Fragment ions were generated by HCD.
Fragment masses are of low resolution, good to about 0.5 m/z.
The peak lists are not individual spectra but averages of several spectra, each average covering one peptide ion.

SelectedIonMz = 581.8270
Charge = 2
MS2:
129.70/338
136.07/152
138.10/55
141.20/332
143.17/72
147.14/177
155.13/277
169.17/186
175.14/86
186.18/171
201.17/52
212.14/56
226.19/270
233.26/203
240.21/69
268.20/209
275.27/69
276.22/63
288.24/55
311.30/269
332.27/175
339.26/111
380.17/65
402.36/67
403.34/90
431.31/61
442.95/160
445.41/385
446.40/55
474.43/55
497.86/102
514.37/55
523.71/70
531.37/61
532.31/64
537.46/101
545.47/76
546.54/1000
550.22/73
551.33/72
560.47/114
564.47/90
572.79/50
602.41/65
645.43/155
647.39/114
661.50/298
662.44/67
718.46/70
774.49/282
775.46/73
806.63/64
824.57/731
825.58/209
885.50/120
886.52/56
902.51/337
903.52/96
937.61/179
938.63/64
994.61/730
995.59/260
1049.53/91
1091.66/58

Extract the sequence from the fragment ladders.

Precursor (2+) at m/z 581.8270: neutral mass 1161.639 Da.

y ions: C-terminus first, starting mass water plus a proton (19.018):
y1 147.14: +128.12 = K/Q
y2 275.27: +128.13 = K/Q
y3 332.27: +57.00 = G
y4 445.41: +113.14 = L/I
y5 560.47: +115.06 = D
y6 661.50: +101.03 = T
y7 824.57: +163.07 = Y
y8 937.61: +113.04 = L/I
y9 994.61: +57.00 = G
y10 1091.66: +97.05 = P
Last y ion to whole peptide (MH+): 70.99 = A

b ladder, read from the N-terminal end, beginning with a proton (1.007):
b2 169.17: +168.16 = a gap, perhaps A + P
b3 226.19: +57.02 = G
b4 339.26: +113.07 = L/I
b 718.46: +379.20 = a gap (residues unknown)

APGLYTDIGKK matches; calculated mass 1161.639 Da. The mass differences alone cannot distinguish L from I or K from Q.

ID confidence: confident, 99%
Peak annotations: y1 147.14, y2 275.27, y3 332.27, y4 445.41, y5 560.47, y6 661.50, y7 824.57, y8 937.61, y9 994.61, y9^2+ 497.86, y10 1091.66, y10^2+ 546.54, b2 169.17, b3 226.19, b4 339.26, b7 718.46, y7-H2O 806.63, y10-H2O^2+ 537.46, a2 141.20, a4 311.30, a5 474.43, parent-H2O^2+ 572.79, immonium Y 136.07, y4 iso1 446.40, y6 iso1 662.44, y7 iso1 825.58, y8 iso1 938.63, y9 iso1 995.59